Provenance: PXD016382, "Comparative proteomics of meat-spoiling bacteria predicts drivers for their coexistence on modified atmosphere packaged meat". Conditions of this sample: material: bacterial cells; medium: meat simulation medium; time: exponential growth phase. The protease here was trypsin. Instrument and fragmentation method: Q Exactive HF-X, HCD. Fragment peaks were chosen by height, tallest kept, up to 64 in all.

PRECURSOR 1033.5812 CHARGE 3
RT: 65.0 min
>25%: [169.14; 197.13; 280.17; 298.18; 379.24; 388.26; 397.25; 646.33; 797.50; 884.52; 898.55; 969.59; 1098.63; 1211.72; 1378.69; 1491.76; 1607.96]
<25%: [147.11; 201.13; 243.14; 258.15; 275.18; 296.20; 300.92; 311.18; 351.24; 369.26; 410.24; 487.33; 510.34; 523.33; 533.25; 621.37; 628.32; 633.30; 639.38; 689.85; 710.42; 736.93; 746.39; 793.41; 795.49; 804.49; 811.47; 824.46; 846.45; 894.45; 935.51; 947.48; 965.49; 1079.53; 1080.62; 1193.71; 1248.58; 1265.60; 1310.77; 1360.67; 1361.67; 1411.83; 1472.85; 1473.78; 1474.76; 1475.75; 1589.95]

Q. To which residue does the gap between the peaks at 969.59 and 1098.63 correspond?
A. A residue mass of 129.04, that of glutamate (E), matches the observed gap of 129.04.

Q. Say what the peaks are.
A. y1 +K 147.11; y2 +Q 275.18; y3 +L 388.26; y4 +V 487.33; y7 +PNV 797.50; y8 +T 898.55; y9 +A 969.59; y10 +E 1098.63; y11 +I 1211.72; y12 +V 1310.77; y13 +T 1411.83; y15 +PV 1607.96; y15^2 804.49; b5 533.25; b6 +I 646.33; b7 +F 793.41; b8 +T 894.45; b9 +A 965.49; b10 +N 1079.53; b12 +GE 1265.60; b13 +L 1378.69; b14 +I 1491.76; y2-NH3 258.15; y10-H2O 1080.62; y11-H2O 1193.71; y15-H2O 1589.95; b6-H2O 628.32; b9-H2O 947.48; b12-NH3 1248.58; b13-H2O 1360.67; PV-CO internal 169.14; PV internal 197.13; VT internal 201.13; EL internal 243.14; PVT-H2O internal 280.17; PVT internal 298.18; PNV internal 311.18; PVTV internal 397.25; PNVV internal 410.24; PVTVI internal 510.34; PNVVL internal 523.33; PVTVIE internal 639.38; b13-H2O isotope 1361.67

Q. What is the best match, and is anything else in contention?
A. VGM[Oxidation]TQIFTANGELIPVTVIEATPNVVLQK
Posterior probability: 99%
Competing matches: -

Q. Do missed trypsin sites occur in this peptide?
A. None present.

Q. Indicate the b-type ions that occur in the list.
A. b5, b6, b7, b8, b9, b10, b12, b13 and b14.